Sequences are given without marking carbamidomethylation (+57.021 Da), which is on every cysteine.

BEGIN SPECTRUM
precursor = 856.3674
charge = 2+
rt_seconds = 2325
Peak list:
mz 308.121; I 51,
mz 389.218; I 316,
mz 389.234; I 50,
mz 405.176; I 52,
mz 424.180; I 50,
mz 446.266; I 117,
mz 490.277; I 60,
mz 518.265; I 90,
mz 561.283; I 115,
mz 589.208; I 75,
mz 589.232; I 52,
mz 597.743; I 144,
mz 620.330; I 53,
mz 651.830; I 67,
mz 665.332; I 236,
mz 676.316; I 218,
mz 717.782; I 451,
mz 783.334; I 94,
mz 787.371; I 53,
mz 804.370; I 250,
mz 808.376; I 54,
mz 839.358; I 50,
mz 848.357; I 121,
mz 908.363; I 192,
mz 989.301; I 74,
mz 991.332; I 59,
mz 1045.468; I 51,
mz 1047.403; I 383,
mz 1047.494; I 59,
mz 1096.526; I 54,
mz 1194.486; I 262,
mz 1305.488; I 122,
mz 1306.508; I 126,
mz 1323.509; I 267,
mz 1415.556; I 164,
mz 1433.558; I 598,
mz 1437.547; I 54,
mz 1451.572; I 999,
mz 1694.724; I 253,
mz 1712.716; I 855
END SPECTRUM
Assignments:
446.266,y4
561.283,y5 +D
676.316,y6 +D
804.370,y7 +Q
1047.403,y8 +Y(+79.97)
1194.486,y9 +F
597.743,y9++
1323.509,y10 +E
1451.572,y11 +Q
389.218,b3 +FLQ
518.265,b4 +E
665.332,b5 +F
908.363,b6 +Y(+79.97)
589.232,y9-NH3++
1305.488,y10-H2O
1306.508,y10-NH3
1433.558,y11-H2O
717.782,y11-NH3++
405.176,internal-QEF
Top hit: FLQEFY(+79.97)QDDELGK (almost certain, 99%)
Elemental formula: C75H107N16O28P; Calculated monoisotopic mass: 1710.7178 Da; Error: +1.4 ppm; Explained intensity: 68%; Cleavages seen: 8 of 12; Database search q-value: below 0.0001; From protein: DNA replication licensing factor MCM7 (MCM7, P33993); Location: 16-28; Organism: Homo sapiens; Neutral mass: 1710.720 Da; Stretches of unproven order: F1-L2, E10-K13

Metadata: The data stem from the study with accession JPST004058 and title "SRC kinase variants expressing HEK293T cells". The sample analysed here came from Homo sapiens. The sample: strain: HEK293T; material: cell lysate; extract: TiO2 phosphopeptide enrichment. Cleavage enzyme: trypsin.